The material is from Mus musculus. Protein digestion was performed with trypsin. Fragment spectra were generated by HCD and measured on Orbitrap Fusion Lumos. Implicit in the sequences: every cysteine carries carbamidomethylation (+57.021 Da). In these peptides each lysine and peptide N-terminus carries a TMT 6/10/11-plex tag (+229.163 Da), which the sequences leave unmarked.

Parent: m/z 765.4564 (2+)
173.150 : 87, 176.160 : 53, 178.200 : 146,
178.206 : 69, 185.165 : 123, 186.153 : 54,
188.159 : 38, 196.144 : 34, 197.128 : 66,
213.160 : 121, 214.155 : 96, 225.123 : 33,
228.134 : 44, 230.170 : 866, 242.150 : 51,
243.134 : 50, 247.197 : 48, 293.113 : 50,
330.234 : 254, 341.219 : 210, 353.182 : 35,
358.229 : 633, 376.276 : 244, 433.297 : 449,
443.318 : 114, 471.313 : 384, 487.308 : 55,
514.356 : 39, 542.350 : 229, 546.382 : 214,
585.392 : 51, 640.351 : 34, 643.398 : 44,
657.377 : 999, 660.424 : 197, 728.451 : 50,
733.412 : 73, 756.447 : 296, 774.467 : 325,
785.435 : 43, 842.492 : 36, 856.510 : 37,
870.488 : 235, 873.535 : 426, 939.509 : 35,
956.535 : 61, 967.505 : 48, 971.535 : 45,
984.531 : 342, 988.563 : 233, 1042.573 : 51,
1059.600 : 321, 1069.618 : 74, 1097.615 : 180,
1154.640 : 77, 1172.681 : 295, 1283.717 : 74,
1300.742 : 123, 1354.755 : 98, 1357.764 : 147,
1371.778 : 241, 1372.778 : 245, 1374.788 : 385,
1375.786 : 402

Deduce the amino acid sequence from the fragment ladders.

Precursor m/z 765.4564, charge 2+, neutral mass 1528.898 Da.

Reading from the C-terminal end, the y series starts at water plus a proton (19.018):
y1 376.276: +357.258 = K(+229.16)
y2 433.297: +57.021 = G
y3 546.382: +113.085 = L/I
y4 660.424: +114.042 = N
y5 774.467: +114.043 = N
y6 873.535: +99.068 = V
y7 988.563: +115.028 = D
y8 1059.600: +71.037 = A
y9 1172.681: +113.081 = L/I
Whole peptide (MH+) minus the last y ion: 357.22 = Q with the terminal +229.16

Series: b; read from: N-terminus; start: a proton (1.007):
b1 358.229: +357.222 = Q with the terminal +229.16
b2 471.313: +113.084 = L/I
b3 542.350: +71.037 = A
b4 657.377: +115.027 = D
b5 756.447: +99.070 = V
b6 870.488: +114.041 = N
b7 984.531: +114.043 = N
b8 1097.615: +113.084 = L/I
b9 1154.640: +57.025 = G
The gap from the last b ion to the whole peptide (MH+, less water) is 357.25, which corresponds to K(+229.16)

The sequence assigned to this spectrum is QLADVNNLGK, and its computed mass is 1528.898 Da. The mass differences alone cannot distinguish L from I.

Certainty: near certain, 99%
Ion assignments:
int NL	228.134
intact tag	230.170
a(1)	330.234
b(1)	358.229
y(1)	376.276
y(2)	433.297
a(2)	443.318
b(2)	471.313
a(3)	514.356
b(3)	542.350
y(3)	546.382
b(4)-NH3	640.351
y(4)-NH3	643.398
b(4)	657.377
y(4)	660.424
a(5)	728.451
b(5)	756.447
y(5)	774.467
a(6)	842.492
y(6)-NH3	856.510
b(6)	870.488
y(6)	873.535
a(7)	956.535
b(7)-NH3	967.505
y(7)-NH3	971.535
b(7)	984.531
y(7)	988.563
y(8)-NH3	1042.573
y(8)	1059.600
a(8)	1069.618
b(8)	1097.615
b(9)	1154.640
y(9)	1172.681